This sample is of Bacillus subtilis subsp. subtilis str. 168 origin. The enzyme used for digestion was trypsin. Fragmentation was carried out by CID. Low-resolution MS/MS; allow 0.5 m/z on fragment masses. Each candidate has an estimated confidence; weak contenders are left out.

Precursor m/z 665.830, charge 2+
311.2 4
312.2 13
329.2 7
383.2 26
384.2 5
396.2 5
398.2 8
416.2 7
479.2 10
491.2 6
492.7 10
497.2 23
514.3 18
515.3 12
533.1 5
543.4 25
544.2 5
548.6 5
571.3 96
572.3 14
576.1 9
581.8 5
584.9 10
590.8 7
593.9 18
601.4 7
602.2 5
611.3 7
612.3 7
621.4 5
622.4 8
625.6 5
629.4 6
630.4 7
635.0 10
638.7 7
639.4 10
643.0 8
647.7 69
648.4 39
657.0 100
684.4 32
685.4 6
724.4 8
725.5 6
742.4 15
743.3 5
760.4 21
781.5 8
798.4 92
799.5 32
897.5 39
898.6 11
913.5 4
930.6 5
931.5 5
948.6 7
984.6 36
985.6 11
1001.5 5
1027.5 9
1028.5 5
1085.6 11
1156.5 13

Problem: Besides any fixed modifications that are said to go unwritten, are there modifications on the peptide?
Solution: None.

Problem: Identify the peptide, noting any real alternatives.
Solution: SGTTSVNIGMAHR, very strong

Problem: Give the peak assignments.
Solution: 312.2 is y2, 383.2 is y3, 514.3 is y4, 571.3 is y5, 684.4 is y6, 798.4 is y7, 897.5 is y8, 984.6 is y9, 492.7 is y9++, 1085.6 is y10, 543.4 is y10++, 593.9 is y11++, 622.4 is y12++, 760.4 is b8, 948.6 is b10, 1156.5 is b12, 497.2 is y4-NH3, 781.5 is y7-NH3, 584.9 is y11-H2O++, 329.2 is b4-H2O, 416.2 is b5-H2O, 629.4 is b7-H2O, 630.4 is b7-NH3, 742.4 is b8-H2O, 930.6 is b10-H2O, 1001.5 is b11-H2O, 657.0 is prec-H2O++, 384.2 is y3 isotope, 572.3 is y5 isotope, 685.4 is y6 isotope, 799.5 is y7 isotope, 898.6 is y8 isotope, 985.6 is y9 isotope

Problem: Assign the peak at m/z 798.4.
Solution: m/z 798.4 is identified as y7, representing the last 7 residues (NIGMAHR), charge 1+.